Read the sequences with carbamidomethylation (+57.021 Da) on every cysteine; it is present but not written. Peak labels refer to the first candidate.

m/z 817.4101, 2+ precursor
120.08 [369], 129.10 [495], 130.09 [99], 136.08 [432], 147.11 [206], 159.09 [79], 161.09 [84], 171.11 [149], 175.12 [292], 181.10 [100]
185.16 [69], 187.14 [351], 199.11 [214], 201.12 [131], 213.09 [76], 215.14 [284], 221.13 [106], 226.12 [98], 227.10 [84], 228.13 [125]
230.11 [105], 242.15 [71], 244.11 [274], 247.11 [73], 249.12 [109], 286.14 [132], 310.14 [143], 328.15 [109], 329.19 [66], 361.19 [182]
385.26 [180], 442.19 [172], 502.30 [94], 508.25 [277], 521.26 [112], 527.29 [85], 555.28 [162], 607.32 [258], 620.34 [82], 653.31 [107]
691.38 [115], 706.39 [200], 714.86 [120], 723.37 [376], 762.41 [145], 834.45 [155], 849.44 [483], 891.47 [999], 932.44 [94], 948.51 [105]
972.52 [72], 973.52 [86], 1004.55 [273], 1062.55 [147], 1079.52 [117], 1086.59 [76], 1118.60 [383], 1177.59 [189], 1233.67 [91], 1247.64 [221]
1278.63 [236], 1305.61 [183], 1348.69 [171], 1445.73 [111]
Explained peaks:
* 175.12 = y1 +R
* 361.19 = y3 +GE
* 508.25 = y4 +F
* 607.32 = y5 +V
* 706.39 = y6 +V
* 834.45 = y7 +Q
* 891.47 = y8 +G
* 1004.55 = y9 +L
* 1118.60 = y10 +N
* 1247.64 = y11 +E
* 1348.69 = y12 +T
* 1445.73 = y13 +P
* 723.37 = y13++
* 286.14 = b3 +TSP
* 714.86 = y13-NH3++
* 161.09 = a2
* 310.14 = internal-PTE-H2O
* 328.15 = internal-PTE
* 442.19 = internal-PTEN
* 120.08 = F immonium
Candidates:
1. TSPTENLGQVVFGER | 0.99
Mods: none
Molecular formula: C70H112N20O25
Calculated monoisotopic mass: 1632.8107 Da
Precursor mass error: -3.1 ppm
Share of listed intensity explained: 43%
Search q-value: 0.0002
Likely also present: TLNPEFDWEGAVQK, 2+, precursor 817.40. Ions: y1 147.11, b2 215.14, b3 329.19, y5 502.30, b5 555.28, y9 1079.52, y11 1305.61

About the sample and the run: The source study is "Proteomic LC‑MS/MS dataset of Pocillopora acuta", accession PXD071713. Species: Pocillopora acuta. Recorded for this sample: material: whole larvae (pool of 10); time: stage 4 settler. Enzymatic digestion was performed using trypsin. For these measurements the instrument was Q Exactive HF and fragmentation was done by HCD.